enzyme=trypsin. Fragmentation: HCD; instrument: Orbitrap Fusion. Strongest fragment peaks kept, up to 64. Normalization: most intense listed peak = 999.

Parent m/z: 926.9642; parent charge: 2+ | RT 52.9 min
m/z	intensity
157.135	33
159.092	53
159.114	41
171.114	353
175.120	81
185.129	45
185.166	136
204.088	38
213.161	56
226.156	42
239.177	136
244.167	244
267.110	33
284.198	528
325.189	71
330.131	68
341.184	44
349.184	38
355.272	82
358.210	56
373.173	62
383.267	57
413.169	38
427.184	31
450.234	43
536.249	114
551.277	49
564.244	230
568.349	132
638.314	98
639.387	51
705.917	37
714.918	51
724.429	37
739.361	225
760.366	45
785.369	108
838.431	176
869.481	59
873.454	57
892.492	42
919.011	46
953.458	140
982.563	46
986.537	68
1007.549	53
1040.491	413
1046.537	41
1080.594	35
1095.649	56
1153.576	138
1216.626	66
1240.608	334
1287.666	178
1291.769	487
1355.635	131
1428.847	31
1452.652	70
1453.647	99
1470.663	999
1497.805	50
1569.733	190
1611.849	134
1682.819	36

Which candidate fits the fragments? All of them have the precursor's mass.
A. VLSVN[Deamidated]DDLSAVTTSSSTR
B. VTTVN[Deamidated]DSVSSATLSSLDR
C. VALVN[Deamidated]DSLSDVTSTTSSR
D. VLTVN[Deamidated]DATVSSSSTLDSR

Answer C: VALVN[Deamidated]DSLSDVTSTTSSR. Matched fragment ions of the b and y series: 6 for A, 1 for B, 19 for C and 2 for D.

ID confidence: confident
Assignments: 157.135 is internal AL-CO | 171.114 is b2 | 175.120 is y1 | 185.129 is internal AL | 185.166 is internal LV-CO | 213.161 is internal LV | 284.198 is b3 | 330.131 is internal VN[Deamidated]D | 349.184 is y3 | 355.272 is a4 | 383.267 is b4 | 450.234 is y4 | 551.277 is y5 | 638.314 is y6 | 739.361 is y7 | 785.369 is y15^2+ | 838.431 is y8 | 953.458 is y9 | 1040.491 is y10 | 1153.576 is y11 | 1240.608 is y12 | 1355.635 is y13 | 1452.652 is y14-H2O | 1453.647 is y14-NH3 | 1470.663 is y14 | 1569.733 is y15 | 1682.819 is y16